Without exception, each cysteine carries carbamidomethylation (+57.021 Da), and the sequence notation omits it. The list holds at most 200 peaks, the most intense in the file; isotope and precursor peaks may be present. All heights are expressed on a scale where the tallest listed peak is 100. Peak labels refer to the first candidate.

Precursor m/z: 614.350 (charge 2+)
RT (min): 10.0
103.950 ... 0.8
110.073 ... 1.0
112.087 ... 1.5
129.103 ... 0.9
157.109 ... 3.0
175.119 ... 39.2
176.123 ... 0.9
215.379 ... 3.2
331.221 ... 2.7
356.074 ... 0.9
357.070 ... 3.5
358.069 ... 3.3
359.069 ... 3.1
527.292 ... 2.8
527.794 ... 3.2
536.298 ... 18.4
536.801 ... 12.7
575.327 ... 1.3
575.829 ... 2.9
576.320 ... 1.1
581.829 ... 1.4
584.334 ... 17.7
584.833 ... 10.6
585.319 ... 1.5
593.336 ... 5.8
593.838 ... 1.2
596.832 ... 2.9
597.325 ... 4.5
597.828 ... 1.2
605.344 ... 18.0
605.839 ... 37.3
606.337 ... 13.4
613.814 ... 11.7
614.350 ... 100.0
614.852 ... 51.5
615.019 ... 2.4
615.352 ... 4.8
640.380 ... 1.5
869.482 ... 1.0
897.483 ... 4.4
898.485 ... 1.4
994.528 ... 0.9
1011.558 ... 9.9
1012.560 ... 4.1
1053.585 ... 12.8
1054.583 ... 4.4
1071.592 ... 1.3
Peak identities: 175.119 y1 +R, 331.221 y2 +R, 1071.592 y9, 536.298 y9^2, 640.380 b6, 897.483 b8 +QE, 1053.585 b9 +R, 527.292 b9^2, 157.109 y1-H2O, 527.794 y9-NH3^2, 869.482 a8, 605.344 parent-H2O^2, 605.839 parent-NH3^2, 614.350 parent^2, 112.087 imm(R-NH3), 176.123 y1+i, 536.801 y9^2+i, 606.337 parent-NH3^2+i, 614.852 parent^2+i, 615.352 parent^2+2i, 898.485 b8+i, 1054.583 b9+i
Shortlist:
1. RALAVEQERR | 0.90
Formula: C50H90N20O16
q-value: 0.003
From protein: Band 7 domain-containing protein (FRAAL0512, Q0RTB4)
Protein positions: 201-210
Species: Frankia alni
Precursor neutral mass: 1226.685 Da

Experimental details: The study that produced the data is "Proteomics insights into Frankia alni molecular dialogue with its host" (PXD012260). The sample was sourced from Frankia alni ACN14a. Sample conditions: strain: ACN14a. The enzyme used for digestion was trypsin. The spectra were recorded on Q Exactive.